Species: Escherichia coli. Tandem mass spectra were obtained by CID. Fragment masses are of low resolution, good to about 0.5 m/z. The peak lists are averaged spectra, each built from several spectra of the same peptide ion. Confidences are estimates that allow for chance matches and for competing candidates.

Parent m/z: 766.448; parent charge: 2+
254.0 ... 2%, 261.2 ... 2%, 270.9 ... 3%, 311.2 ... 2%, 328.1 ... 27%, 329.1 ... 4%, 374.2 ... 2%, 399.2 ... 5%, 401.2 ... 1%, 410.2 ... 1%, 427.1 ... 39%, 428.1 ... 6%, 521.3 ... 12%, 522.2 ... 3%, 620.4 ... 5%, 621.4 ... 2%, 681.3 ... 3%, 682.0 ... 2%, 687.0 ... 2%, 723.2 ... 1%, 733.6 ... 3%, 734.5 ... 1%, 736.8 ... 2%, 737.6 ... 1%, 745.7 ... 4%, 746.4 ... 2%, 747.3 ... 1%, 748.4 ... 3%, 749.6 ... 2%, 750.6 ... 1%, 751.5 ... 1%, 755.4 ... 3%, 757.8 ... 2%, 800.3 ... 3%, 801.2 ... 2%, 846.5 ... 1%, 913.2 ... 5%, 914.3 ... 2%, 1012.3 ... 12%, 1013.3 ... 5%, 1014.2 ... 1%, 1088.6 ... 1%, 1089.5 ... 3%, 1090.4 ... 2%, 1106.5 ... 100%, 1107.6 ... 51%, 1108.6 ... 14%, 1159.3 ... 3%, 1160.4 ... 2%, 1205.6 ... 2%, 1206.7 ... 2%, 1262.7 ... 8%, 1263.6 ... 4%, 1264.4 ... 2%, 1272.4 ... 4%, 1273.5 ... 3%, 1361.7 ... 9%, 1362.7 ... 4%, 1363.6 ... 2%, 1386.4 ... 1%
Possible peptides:
1) (+42.01)-QVGVPYIIVFLNK | 99%
Modifications: acetylation on the N-terminus
Formula: C75H118N16O18
Bond coverage: 8 of 12
Fragment matches:
ion	m/z
y(3)	374.2
y(4)	521.3
y(4) M+1	522.2
y(5)	620.4
y(5) M+1	621.4
y(12)²⁺	681.3
y(6)	733.6
y(6) M+1	734.5
y(9)-NH3	1089.5
y(9)-NH3 M+1	1090.4
y(9)	1106.5
y(9) M+1	1107.6
y(10)	1205.6
y(10) M+1	1206.7
y(11)	1262.7
y(11) M+1	1263.6
y(12)	1361.7
y(12) M+1	1362.7